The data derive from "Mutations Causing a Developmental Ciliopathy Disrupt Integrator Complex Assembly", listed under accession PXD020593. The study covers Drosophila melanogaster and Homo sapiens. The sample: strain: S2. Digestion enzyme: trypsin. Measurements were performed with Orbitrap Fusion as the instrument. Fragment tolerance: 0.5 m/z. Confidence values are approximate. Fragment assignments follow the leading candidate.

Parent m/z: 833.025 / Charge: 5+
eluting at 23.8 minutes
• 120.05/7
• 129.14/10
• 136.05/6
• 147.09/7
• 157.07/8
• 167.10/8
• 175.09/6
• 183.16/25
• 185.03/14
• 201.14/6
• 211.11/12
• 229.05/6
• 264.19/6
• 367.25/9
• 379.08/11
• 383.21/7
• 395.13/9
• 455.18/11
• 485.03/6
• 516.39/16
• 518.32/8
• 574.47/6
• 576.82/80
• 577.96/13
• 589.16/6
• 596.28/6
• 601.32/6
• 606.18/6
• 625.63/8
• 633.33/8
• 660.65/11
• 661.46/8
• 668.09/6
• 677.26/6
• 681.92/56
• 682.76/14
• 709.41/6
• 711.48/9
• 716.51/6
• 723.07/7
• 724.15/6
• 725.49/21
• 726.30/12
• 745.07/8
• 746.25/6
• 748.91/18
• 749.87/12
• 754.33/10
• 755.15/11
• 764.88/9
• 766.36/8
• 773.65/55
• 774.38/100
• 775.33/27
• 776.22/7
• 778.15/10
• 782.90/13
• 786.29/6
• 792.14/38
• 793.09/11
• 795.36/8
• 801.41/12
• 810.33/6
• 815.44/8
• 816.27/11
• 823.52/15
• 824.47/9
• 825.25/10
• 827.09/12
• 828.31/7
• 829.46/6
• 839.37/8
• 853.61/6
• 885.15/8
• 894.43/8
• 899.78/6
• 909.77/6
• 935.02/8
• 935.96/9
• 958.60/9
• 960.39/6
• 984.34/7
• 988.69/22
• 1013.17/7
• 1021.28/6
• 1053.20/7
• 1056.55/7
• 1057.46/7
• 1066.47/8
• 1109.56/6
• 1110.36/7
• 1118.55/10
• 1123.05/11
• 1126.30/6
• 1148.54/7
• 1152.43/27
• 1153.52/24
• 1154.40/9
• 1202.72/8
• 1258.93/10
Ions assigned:
| m/z | ion |
|---|---|
| 157.07 | y1-H2O |
| 175.09 | y1 |
| 183.16 | a2 |
| 211.11 | b2 |
| 518.32 | b9^2+ |
| 576.82 | y12^2+ |
| 606.18 | y6 |
| 681.92 | y14^2+ |
| 725.49 | y15^2+ |
| 773.65 | y16^2+ |
| 774.38 | y8 |
| 775.33 | y8 13C |
| 792.14 | b21^3+ |
| 795.36 | y24^3+ |
| 823.52 | y17^2+ |
| 894.43 | y19^2+ or y9-NH3 |
| 958.60 | b17^2+ |
| 1123.05 | b20^2+ |
| 1148.54 | b10 |
| 1152.43 | y12 |
| 1153.52 | y12 13C |
| 1258.93 | b23^2+ |
Rank 1: LPSLQRPQDLTALEESHSQNEAAVPSPLPSGHPASGSSLR [99%]
Mods: none
Share of listed intensity explained: 46%
Bonds covered: 15 of 39
Residues whose order the peaks leave open: L1-P2, S3-D9, T11-S16, S18-N20, P27-L28, P29-H32, P33-A34, S35-L39